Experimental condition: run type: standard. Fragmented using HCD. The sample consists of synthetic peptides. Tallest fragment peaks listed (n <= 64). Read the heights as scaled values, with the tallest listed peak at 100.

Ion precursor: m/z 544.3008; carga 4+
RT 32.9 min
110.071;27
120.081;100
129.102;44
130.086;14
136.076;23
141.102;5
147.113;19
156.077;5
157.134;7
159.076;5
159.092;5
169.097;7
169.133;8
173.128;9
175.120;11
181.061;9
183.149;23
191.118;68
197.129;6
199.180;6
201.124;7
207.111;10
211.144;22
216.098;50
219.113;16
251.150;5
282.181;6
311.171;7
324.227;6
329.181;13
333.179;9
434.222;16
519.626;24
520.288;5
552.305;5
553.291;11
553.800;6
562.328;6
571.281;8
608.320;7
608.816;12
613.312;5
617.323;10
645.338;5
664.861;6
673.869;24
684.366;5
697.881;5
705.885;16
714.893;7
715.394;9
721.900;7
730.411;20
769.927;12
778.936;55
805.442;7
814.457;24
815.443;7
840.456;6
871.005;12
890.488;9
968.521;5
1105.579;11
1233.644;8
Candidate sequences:
1. AFSQLAPLIQHQRIHTGEK | firm
PTMs: none
Formula: C97H156N30O27
Monoisotopic mass: 2173.1756 Da
Precursor error: -0.7 ppm
Bond coverage: 15 of 18
Residues the ladder does not order: A1-F2, S3-Q4, G17-E18
Identified fragments:
110.071;27 [immonium H]
120.081;100 [immonium F]
129.102;44 [y1-H2O]
130.086;14 [y1-NH3]
136.076;23 [unassigned]
141.102;5 [AP-CO internal]
147.113;19 [y1]
156.077;5 [unassigned]
157.134;7 [unassigned]
159.076;5 [TG internal]
159.092;5 [unassigned]
169.097;7 [AP internal]
169.133;8 [unassigned]
173.128;9 [unassigned]
175.120;11 [unassigned]
181.061;9 [unassigned]
183.149;23 [PL-CO internal]
191.118;68 [a2]
197.129;6 [unassigned]
199.180;6 [unassigned]
201.124;7 [unassigned]
207.111;10 [unassigned]
211.144;22 [PL internal]
216.098;50 [SQ internal]
219.113;16 [b2]
251.150;5 [IH internal]
282.181;6 [LAP internal]
311.171;7 [SQL-H2O internal]
324.227;6 [PLI internal]
329.181;13 [SQL internal]
333.179;9 [y3]
434.222;16 [y4]
519.626;24 [y13+++]
520.288;5 [unassigned]
552.305;5 [unassigned]
553.291;11 [y9++]
553.800;6 [unassigned]
562.328;6 [unassigned]
571.281;8 [y5]
608.320;7 [y10-H2O++]
608.816;12 [y10-NH3++]
613.312;5 [unassigned]
617.323;10 [y10++]
645.338;5 [unassigned]
664.861;6 [y11-H2O++]
673.869;24 [y11++]
684.366;5 [y6]
697.881;5 [unassigned]
705.885;16 [unassigned]
714.893;7 [unassigned]
715.394;9 [unassigned]
721.900;7 [y12-NH3++]
730.411;20 [y12++]
769.927;12 [y13-H2O++]
778.936;55 [y13++]
805.442;7 [y14-H2O++]
814.457;24 [y14++]
815.443;7 [unassigned]
840.456;6 [y7]
871.005;12 [y15++]
890.488;9 [unassigned]
968.521;5 [y8]
1105.579;11 [y9]
1233.644;8 [y10]